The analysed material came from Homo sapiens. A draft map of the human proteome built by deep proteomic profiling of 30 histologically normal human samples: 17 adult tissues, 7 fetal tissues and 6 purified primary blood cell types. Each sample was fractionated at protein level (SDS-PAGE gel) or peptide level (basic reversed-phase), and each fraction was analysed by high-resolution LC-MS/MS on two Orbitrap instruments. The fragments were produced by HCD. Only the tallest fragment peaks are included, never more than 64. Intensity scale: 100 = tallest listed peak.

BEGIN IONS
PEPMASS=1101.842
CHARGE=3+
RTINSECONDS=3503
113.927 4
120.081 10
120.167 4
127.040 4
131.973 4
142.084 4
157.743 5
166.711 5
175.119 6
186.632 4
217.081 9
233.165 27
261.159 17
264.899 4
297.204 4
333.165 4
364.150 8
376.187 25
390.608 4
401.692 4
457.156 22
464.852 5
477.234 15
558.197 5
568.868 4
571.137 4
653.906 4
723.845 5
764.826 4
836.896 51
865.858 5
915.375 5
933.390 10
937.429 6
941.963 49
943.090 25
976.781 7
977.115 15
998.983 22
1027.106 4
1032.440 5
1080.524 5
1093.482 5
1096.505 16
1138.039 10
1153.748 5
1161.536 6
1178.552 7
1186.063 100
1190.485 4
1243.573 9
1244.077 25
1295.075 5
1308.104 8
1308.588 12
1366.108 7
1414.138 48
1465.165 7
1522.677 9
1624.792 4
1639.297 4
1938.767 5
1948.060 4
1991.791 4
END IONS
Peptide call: IFDTPDEDPNYNPLPEERPGGFAWGEGQR
Certainty: fairly high
Alternatives: none found
Calculated mass: 3302.4905 Da | Share of listed intensity explained: 69% | Protein match: Derlin-2 (DERL2, Q9GZP9) | Position in protein: 208-236 | Protein's organism: Homo sapiens
Fragment matches:
immonium F	120.081
y1	175.119
int. DT	217.081
a2	233.165
b2	261.159
int. FDT	364.150
b3	376.187
int. PDED	457.156
b4	477.234
y13(2+)	723.845
y15(2+)	836.896
b8-H2O	915.375
b8	933.390
y17(2+)	941.963
y26(3+)	976.781
y26(3+) 13C	977.115
y18(2+)	998.983
y19(2+)	1080.524
y11	1161.536
y21(2+)	1186.063
y22(2+)	1243.573
y22(2+) 13C	1244.077
y23(2+)	1308.104
y25(2+)	1414.138